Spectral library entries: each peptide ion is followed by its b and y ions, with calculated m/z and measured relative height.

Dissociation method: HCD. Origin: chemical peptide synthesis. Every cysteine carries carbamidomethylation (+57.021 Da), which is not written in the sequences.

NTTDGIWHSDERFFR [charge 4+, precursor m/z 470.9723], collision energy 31
175.12 130 y1+
216.10 60 b2+
313.18 70 y4++
322.19 20 y2+
365.18 60 y8+++
377.70 999 y5++
427.20 140 y9+++
435.22 30 y6++
469.26 30 y3+
478.73 290 y7++
483.91 170 y11+++
522.25 180 y12+++
547.26 559 y8++
555.93 100 y13+++
640.30 649 y9++
696.84 40 y10++
725.35 190 y11++
754.40 20 y5+
782.87 140 y12++
833.39 10 y13++

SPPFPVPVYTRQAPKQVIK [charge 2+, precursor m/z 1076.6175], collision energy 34
147.11 120 y1+
185.09 959 b2+
260.20 120 y2+
282.14 979 b3+
359.27 80 y3+
429.21 589 b4+
487.32 110 y4+
526.27 140 b5+
625.33 350 b6+
712.47 250 y6+
764.45 440 y13++
783.51 70 y7+
862.51 509 y15++
897.49 190 b16++
947.02 180 b17++
984.58 230 y17++
1003.56 90 b18++
1033.10 649 y18++
1168.72 80 y10+
1331.78 80 y11+
1440.76 140 b13+
1527.90 999 y13+
1626.97 100 y14+
1665.91 90 b15+
1724.02 899 y15+
1871.09 120 y16+
1968.14 240 y17+

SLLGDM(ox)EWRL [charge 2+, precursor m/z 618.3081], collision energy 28
132.10 10 y1+
201.12 659 b2+
288.20 110 y2+
314.21 100 b3+
371.23 20 b4+
375.68 10 y5++
433.20 30 y6++
461.71 40 y7++
474.28 130 y3+
486.26 80 b5+
518.25 659 y8++
552.76 10 b9++
574.79 20 y9++
603.32 80 y4+
750.36 130 y5+
865.39 150 y6+
922.41 999 y7+
1035.49 470 y8+

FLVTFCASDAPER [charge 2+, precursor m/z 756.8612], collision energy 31
175.12 100 y1+
261.16 919 b2+
360.23 100 b3+
401.21 200 y3+
453.19 60 y8++
461.28 70 b4+
472.25 539 y4+
577.25 30 y10++
587.28 80 y5+
674.31 280 y6+
745.35 390 y7+
905.38 669 y8+
1052.45 589 y9+
1153.49 999 y10+
1252.56 529 y11+

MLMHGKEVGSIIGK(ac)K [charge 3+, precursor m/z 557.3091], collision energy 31
147.11 150 y1+
244.17 30 y4++
245.13 490 b2+
300.71 30 y5++
317.22 140 y2+
374.24 769 y3+
414.20 110 b7++
463.73 190 b8++
487.32 999 y4+
492.24 110 b9++
513.23 100 b4+
535.76 130 b10++
579.35 350 y11++
592.30 110 b11++
600.41 270 y5+
647.88 989 y12++
687.44 330 y6+
698.35 50 b6+
713.40 969 y13++
744.46 869 y7+
769.94 420 y14++
827.39 160 b7+
843.53 190 y8+
926.46 120 b8+
972.57 140 y9+
983.48 110 b9+
1070.51 140 b10+
1157.69 260 y11+
1183.60 40 b11+

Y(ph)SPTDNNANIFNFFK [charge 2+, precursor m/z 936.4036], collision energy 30
147.11 240 y1+
294.18 280 y2+
441.25 320 y3+
555.29 140 y4+
702.36 649 y5+
771.37 999 y13++
815.45 120 y6+
929.49 310 y7+
1000.53 320 y8+
1114.57 280 y9+
1228.61 210 y10+
1343.64 450 y11+
1541.74 100 y13+

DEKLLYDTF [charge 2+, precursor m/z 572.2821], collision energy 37
166.09 999 y1+
245.08 100 b2+
267.13 380 y2+
373.17 160 b3+
382.16 10 y3+
486.26 529 b4+
599.34 240 b5+
762.40 60 b6+
877.43 50 b7+
899.49 20 y7+

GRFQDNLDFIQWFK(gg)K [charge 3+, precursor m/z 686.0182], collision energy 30
147.11 130 y1+
214.13 30 b2+
359.67 60 b6++
361.20 20 b3+
361.70 20 y4++
389.25 330 y2+
416.21 100 b7++
425.73 40 y5++
473.72 240 b8++
482.27 50 y6++
489.26 90 b4+
536.32 480 y3+
547.26 160 b9++
555.81 40 y7++
603.80 50 b10++
604.28 200 b5+
613.32 10 y8++
667.83 20 b11++
718.33 390 b6+
722.40 859 y4+
760.87 40 b12++
831.41 140 b7+
848.43 20 y12++
850.46 649 y5+
946.44 999 b8+
963.54 260 y6+
1093.51 789 b9+
1110.61 120 y7+
1206.59 210 b10+
1225.64 100 y8+
1334.65 110 b11+

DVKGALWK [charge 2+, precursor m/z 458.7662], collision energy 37
147.11 559 y1+
215.10 90 b2+
333.19 639 y2+
351.72 240 y6++
401.25 50 y7++
446.28 150 y3+
471.26 200 b5+
517.31 90 y4+
574.33 999 y5+
584.34 150 b6+
702.43 619 y6+
770.42 10 b7+

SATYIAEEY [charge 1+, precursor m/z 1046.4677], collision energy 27
159.08 32 b2+
182.08 95 y1+
260.12 428 b3+
311.12 111 y2+
423.19 999 b4+
440.17 63 y3+
511.20 95 y4+
536.27 571 b5+
607.31 301 b6+
624.29 127 y5+
736.35 238 b7+
787.35 32 y6+
865.39 111 b8+

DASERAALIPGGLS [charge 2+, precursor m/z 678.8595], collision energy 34
106.05 20 y1+
187.07 10 b2+
219.13 50 y2+
276.16 20 y3+
333.18 30 y4+
407.71 20 b8++
430.23 999 y5+
543.31 60 y6+
559.25 30 b5+
569.80 20 b12++
630.28 10 b6+
701.32 50 b7+
814.41 330 b8+
927.49 799 b9+
1081.56 20 b11+
1138.59 150 b12+